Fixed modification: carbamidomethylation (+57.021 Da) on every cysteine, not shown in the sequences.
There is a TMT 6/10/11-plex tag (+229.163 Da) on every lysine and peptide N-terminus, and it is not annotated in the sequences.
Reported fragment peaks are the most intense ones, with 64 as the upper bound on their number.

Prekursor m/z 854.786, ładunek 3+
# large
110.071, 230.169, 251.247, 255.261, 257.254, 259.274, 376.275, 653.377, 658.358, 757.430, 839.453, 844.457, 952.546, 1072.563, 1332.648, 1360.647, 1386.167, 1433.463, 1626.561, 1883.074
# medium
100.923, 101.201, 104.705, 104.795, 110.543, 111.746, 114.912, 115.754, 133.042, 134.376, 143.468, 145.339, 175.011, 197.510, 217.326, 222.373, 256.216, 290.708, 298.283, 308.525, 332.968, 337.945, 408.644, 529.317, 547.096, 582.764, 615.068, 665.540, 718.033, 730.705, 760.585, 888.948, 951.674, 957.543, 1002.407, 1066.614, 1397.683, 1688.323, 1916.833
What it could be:
1) IADEVSIDCQHLLWNYK (confident, 99%)
PTMs: only the fixed ones | Calculated mass: 2561.3354 Da | Share of listed intensity explained: 39% | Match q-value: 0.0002 | Taxon: Mytilus galloprovincialis | Observed mass: 2561.336 Da | Order not fixed by the main ion series: I1-D3, C9-Q10, H11-L12, N15-Y16
Fragment assignments:
- imm. H, 110.07
- imm. C(cam), 133.04
- cleaved tag, 230.17
- y1, 376.28
- b3, 529.32
- y3, 653.38
- b4, 658.36
- b5, 757.43
- y4, 839.45
- b6, 844.46
- y5, 952.55
- b7, 957.54
- b8, 1072.56
- b10, 1360.65

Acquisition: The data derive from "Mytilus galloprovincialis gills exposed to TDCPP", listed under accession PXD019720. organism=Mytilus galloprovincialis. Sample conditions: run type: fraction series; material: gills; mixed conditions: control, solvent control (acetone) and TDCPP 10 µg/L at 7 and 28 days; extract: high pH reversed-phase peptide fraction; fraction: fraction 7. Proteins were proteolysed with trypsin. Spectra from LTQ Orbitrap Elite.